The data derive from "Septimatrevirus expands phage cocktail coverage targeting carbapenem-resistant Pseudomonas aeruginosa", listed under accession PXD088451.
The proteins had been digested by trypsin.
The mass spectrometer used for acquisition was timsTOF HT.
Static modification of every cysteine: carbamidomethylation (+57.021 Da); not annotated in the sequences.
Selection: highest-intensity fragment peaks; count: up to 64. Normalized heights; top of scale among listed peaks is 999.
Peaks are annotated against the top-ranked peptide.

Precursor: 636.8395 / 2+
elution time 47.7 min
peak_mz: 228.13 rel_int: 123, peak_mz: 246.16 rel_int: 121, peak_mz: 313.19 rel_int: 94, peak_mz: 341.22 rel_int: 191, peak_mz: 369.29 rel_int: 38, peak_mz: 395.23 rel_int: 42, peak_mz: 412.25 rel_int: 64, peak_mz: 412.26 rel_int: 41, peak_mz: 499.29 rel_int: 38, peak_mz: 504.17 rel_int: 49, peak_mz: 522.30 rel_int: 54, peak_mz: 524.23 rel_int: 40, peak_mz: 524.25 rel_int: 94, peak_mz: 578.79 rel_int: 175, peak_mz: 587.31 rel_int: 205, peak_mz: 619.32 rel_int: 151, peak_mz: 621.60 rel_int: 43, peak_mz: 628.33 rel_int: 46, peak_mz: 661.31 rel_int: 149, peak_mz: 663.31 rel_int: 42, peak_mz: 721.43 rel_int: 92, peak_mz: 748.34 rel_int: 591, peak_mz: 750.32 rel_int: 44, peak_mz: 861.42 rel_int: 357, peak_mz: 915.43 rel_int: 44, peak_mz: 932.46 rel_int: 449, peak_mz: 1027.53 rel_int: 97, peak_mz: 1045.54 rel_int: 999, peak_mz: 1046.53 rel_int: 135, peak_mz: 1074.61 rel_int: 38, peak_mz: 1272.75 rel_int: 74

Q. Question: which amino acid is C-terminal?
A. Arginine, R.

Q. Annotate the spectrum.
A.
* 246.16 = y2 +AR
* 524.25 = y4 +YD
* 661.31 = y5 +H
* 748.34 = y6 +S
* 861.42 = y7 +L
* 932.46 = y8 +A
* 1045.54 = y9 +L
* 587.31 = y10 2+ +Q
* 228.13 = b2 +VQ
* 341.22 = b3 +L
* 412.26 = b4 +A
* 1027.53 = b9
* 915.43 = y8-NH3
* 578.79 = y10-NH3 2+
* 395.23 = b4-NH3
* 628.33 = parent-NH3 2+
* 313.19 = internal-QLA

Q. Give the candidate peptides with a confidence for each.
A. VQLALSHYDAR (confidence 0.99)

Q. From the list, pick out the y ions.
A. y2, y4, y5, y6, y7, y8, y9 and y10.